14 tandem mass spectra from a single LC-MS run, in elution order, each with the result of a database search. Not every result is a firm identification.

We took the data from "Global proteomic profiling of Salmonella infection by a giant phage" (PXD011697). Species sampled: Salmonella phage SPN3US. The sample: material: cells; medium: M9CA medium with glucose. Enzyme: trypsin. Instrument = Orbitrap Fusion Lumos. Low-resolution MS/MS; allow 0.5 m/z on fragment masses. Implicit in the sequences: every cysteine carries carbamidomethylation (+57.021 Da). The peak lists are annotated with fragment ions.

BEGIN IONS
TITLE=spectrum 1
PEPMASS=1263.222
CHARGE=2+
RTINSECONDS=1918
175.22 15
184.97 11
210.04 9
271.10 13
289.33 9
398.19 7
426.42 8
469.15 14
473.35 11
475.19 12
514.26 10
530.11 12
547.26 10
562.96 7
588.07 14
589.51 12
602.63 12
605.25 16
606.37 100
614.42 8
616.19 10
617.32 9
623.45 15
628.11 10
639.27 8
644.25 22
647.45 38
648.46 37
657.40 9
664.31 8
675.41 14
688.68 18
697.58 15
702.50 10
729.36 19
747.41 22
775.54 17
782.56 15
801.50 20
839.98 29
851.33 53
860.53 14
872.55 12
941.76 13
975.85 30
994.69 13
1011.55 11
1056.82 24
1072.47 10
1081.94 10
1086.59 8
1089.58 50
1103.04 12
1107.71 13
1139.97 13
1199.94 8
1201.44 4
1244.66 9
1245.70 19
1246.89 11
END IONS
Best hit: none found

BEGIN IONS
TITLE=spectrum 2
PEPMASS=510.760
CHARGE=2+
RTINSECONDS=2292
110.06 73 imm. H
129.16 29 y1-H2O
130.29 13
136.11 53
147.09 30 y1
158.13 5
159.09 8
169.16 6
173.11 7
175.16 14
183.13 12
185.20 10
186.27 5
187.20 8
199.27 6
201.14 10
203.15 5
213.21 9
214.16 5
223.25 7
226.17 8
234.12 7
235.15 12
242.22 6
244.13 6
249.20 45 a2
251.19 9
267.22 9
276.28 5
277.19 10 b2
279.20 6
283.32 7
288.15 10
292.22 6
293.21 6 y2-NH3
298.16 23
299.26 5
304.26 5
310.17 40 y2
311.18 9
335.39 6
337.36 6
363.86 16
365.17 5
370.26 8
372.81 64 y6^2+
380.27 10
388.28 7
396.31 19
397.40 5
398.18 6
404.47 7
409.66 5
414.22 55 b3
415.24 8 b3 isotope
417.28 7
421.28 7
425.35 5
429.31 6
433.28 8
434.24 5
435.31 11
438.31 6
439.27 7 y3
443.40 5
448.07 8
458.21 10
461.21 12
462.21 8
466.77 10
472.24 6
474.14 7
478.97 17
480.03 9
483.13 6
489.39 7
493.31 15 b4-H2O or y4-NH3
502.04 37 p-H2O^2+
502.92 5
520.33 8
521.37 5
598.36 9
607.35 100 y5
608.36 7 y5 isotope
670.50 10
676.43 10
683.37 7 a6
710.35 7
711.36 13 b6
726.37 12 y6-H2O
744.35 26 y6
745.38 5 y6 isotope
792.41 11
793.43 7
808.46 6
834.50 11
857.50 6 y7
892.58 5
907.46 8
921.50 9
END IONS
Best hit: YLHPAEYK (confidence 90%)
Formula: C49H69N11O13 | Calculated monoisotopic mass: 1019.5076 Da | Share of listed intensity explained: 46%

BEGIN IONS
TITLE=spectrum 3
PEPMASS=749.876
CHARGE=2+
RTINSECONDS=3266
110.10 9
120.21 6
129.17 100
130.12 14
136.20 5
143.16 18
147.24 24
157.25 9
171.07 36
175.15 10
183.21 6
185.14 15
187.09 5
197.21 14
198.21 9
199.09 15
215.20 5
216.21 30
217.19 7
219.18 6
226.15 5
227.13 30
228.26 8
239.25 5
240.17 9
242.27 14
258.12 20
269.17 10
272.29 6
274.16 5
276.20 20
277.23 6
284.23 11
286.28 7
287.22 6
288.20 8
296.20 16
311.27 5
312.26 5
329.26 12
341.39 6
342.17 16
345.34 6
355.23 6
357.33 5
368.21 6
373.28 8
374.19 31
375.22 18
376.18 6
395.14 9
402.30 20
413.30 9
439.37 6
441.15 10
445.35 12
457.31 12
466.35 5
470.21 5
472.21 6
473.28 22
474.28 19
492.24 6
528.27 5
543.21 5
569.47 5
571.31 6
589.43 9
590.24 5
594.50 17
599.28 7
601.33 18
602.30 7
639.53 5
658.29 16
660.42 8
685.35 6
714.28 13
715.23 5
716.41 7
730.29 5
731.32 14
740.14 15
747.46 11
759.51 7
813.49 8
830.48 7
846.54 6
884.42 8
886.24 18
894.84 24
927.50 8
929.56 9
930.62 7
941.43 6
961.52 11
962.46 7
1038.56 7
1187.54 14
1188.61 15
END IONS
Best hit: unidentified

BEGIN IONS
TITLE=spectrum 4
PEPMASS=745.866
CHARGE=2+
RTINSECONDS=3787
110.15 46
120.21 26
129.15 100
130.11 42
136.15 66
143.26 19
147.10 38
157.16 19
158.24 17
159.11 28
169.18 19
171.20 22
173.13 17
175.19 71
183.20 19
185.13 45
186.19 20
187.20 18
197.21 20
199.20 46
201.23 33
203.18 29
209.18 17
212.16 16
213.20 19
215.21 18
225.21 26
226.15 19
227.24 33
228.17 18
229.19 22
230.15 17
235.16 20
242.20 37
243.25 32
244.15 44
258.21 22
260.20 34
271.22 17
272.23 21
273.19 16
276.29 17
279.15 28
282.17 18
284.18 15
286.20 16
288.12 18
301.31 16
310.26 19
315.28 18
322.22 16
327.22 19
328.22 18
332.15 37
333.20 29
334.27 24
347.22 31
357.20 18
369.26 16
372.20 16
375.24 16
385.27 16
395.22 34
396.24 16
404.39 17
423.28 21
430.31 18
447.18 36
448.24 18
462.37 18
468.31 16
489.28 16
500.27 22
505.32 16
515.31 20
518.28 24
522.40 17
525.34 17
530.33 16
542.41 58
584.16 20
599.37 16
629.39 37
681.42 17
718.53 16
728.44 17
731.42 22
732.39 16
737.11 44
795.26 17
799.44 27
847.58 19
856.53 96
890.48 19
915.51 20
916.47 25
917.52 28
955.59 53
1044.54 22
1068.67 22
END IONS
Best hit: no reliable match

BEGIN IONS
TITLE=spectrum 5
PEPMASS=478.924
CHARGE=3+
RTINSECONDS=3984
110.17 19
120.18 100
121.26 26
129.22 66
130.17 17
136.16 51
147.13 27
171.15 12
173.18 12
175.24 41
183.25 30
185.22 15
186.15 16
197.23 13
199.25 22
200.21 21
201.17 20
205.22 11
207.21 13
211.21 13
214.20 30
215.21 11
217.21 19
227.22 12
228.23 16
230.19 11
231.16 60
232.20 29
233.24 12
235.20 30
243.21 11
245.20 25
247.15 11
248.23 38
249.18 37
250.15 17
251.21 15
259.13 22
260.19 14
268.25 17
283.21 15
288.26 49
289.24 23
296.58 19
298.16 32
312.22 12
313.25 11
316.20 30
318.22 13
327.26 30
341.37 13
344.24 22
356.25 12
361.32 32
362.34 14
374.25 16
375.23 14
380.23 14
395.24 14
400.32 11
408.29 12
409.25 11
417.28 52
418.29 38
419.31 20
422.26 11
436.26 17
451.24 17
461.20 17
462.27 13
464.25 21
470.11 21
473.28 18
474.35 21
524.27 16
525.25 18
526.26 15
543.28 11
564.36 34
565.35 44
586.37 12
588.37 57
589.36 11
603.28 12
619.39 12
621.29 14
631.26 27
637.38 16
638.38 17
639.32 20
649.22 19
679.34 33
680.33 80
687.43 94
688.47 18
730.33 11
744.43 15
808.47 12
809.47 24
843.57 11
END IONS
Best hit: no confident match

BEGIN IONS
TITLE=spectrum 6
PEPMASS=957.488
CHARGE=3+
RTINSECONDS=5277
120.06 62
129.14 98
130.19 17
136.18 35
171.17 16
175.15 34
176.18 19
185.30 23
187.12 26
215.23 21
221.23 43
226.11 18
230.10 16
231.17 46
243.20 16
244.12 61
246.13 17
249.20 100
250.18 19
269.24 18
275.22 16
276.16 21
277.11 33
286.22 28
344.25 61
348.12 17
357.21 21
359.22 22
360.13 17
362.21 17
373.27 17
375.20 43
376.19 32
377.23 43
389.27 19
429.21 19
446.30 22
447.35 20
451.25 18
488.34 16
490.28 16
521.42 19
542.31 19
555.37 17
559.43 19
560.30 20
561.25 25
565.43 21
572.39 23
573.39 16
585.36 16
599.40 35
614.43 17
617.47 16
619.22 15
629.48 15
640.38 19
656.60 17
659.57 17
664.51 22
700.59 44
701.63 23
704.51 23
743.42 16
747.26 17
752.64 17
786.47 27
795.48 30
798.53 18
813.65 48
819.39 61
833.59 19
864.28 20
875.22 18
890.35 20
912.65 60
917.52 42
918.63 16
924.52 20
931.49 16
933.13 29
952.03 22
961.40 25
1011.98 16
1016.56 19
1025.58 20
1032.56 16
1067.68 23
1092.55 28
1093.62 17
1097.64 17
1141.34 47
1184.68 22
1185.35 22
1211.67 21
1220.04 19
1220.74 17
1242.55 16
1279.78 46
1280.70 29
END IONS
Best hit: unidentified

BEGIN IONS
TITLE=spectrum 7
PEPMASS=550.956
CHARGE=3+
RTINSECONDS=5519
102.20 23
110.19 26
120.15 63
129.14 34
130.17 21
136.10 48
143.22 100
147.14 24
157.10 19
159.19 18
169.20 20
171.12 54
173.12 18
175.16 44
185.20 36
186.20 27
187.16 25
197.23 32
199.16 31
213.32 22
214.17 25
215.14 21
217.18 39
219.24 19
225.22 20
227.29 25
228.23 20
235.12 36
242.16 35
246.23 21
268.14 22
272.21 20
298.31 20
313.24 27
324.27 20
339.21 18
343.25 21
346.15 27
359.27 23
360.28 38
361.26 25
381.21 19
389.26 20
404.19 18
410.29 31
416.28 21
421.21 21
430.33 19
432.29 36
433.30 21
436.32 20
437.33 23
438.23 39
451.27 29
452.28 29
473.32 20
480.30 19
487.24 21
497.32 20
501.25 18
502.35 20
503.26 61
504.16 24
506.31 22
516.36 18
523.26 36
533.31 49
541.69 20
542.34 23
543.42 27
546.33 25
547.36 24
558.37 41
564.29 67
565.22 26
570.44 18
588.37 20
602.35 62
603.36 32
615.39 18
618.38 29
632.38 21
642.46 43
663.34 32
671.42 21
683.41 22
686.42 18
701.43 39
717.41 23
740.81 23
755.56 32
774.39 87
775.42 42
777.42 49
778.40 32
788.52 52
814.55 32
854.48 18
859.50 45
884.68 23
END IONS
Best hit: no confident match

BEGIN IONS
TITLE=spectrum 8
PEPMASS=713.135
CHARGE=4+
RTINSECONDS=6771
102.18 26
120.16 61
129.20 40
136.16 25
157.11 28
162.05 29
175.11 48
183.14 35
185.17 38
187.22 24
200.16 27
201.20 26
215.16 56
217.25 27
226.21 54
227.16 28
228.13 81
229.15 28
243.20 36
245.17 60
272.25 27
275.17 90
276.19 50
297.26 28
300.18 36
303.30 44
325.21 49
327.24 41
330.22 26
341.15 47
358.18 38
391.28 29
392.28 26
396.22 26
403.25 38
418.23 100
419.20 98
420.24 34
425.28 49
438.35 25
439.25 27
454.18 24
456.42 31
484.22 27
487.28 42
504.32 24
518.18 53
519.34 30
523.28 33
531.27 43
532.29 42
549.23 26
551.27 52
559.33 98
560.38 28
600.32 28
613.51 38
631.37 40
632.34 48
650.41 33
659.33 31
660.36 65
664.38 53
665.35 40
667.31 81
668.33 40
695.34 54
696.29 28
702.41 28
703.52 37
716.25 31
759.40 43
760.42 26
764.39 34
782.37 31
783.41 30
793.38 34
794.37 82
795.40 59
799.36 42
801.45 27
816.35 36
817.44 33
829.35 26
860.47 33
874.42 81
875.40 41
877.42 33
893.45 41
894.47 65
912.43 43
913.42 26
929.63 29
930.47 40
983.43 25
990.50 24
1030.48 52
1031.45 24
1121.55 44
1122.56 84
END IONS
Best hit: none found

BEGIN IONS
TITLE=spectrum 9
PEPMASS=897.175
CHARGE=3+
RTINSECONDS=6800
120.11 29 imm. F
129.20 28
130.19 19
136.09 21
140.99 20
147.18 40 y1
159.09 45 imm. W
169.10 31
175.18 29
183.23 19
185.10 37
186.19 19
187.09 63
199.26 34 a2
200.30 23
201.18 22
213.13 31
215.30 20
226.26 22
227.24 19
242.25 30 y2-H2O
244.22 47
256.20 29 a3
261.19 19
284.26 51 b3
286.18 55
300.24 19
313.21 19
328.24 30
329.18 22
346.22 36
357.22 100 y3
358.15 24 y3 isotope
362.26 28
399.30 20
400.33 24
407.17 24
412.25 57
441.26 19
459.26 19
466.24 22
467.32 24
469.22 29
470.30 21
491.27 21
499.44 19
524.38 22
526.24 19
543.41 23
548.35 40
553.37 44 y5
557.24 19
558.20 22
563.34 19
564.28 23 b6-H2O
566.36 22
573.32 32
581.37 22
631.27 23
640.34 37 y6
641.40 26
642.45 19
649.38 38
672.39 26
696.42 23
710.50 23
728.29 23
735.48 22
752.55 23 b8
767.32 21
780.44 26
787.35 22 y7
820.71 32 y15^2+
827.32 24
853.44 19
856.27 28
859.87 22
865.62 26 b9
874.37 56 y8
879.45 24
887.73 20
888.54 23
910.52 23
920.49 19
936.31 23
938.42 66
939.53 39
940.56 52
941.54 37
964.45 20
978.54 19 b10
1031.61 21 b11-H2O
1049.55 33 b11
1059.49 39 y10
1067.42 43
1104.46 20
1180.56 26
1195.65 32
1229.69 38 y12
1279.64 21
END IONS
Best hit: LLGPNSLGLLAPWQGLNASFSPVPIK (confidence 99%)
Formula: C127H201N31O33 | Calculated monoisotopic mass: 2688.5003 Da | Share of listed intensity explained: 28%

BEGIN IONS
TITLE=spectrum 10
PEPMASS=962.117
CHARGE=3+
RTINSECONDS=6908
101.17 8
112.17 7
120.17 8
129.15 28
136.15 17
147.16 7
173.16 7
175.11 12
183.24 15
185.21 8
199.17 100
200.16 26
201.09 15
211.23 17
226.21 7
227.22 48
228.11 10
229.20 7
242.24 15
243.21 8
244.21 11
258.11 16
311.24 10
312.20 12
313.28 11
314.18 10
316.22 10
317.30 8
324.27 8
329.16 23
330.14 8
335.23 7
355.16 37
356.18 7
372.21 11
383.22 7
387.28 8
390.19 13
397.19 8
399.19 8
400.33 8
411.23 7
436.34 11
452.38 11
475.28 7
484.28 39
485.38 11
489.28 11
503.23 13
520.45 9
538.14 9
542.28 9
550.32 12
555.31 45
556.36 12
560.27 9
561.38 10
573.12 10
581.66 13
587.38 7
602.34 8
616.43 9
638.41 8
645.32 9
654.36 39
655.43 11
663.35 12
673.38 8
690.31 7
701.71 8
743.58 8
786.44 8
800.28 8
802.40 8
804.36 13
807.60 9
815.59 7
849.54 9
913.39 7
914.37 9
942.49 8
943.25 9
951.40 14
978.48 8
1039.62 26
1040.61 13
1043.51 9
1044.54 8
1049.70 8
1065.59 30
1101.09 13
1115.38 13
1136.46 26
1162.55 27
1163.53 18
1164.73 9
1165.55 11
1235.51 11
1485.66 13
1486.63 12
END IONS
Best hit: no reliable match

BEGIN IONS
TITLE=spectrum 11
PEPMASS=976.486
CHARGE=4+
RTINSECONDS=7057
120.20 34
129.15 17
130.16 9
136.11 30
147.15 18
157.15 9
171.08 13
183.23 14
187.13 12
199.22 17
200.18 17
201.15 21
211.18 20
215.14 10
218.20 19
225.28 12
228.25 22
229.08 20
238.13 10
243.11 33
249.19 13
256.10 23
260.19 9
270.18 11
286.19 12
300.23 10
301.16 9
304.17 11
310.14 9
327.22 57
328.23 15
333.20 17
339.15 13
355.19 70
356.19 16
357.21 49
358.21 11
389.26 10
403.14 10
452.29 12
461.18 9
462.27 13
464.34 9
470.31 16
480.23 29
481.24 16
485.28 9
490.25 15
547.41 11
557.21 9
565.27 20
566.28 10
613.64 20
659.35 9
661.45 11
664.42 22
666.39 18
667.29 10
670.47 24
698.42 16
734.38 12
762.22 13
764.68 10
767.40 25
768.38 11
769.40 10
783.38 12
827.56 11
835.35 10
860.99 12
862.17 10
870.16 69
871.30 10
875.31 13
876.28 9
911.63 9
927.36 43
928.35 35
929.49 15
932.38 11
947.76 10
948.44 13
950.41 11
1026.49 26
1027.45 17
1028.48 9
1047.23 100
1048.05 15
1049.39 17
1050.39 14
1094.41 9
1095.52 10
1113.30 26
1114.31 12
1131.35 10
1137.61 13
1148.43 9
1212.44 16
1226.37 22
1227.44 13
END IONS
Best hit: no peptide assigned

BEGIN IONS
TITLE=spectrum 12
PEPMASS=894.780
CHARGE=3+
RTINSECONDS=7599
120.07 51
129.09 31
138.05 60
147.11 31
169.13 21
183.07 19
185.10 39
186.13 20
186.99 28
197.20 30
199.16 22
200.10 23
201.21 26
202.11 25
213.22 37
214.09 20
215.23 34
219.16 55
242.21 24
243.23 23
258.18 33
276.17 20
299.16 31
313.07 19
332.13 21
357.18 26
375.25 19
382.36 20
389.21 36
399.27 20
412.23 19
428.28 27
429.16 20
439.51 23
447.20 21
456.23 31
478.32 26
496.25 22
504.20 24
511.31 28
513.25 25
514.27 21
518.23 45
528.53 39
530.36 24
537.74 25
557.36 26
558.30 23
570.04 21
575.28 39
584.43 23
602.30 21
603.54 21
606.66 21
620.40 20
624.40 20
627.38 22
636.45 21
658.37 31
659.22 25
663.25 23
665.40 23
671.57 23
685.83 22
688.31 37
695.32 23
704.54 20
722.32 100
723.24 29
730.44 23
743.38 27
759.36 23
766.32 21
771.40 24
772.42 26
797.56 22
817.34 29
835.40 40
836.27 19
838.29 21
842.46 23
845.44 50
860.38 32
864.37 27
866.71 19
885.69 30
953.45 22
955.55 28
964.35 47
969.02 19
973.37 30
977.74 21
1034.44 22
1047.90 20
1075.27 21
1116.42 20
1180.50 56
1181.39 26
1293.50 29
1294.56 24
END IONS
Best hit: no reliable match

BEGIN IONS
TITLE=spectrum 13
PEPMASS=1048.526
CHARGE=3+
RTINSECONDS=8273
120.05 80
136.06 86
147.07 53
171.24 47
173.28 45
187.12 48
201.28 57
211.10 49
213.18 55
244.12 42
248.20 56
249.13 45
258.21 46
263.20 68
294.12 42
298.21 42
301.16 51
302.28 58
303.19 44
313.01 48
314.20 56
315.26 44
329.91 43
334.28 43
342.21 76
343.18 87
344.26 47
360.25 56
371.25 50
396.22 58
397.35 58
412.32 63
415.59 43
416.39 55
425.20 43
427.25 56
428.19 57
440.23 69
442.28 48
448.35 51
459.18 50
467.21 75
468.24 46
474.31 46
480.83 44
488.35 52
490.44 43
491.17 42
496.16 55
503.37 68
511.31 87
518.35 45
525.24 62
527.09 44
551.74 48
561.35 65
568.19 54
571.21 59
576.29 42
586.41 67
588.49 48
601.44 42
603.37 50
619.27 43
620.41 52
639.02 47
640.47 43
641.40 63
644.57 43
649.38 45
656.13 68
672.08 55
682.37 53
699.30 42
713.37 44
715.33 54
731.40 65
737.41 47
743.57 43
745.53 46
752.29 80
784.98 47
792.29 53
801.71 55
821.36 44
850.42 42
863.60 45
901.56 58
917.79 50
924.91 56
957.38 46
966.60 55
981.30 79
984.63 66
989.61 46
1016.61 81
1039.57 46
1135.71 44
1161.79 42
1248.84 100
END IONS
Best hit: not identified

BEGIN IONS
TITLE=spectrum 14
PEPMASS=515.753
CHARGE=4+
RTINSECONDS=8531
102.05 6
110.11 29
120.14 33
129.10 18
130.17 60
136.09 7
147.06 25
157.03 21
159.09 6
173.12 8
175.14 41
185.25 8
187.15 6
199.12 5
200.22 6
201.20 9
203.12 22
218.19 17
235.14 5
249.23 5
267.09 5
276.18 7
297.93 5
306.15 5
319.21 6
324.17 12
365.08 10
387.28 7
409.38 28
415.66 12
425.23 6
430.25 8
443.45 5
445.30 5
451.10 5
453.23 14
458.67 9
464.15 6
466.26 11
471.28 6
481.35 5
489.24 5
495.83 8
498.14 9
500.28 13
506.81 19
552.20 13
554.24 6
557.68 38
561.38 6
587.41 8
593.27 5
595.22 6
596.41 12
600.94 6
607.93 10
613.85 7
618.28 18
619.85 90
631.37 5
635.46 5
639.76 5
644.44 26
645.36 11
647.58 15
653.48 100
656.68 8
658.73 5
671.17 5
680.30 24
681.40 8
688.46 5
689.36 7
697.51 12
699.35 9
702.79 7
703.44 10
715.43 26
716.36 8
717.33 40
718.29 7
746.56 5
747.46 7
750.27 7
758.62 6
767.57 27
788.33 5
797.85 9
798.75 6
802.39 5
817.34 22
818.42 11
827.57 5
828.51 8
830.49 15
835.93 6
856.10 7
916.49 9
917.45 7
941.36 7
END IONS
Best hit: no reliable match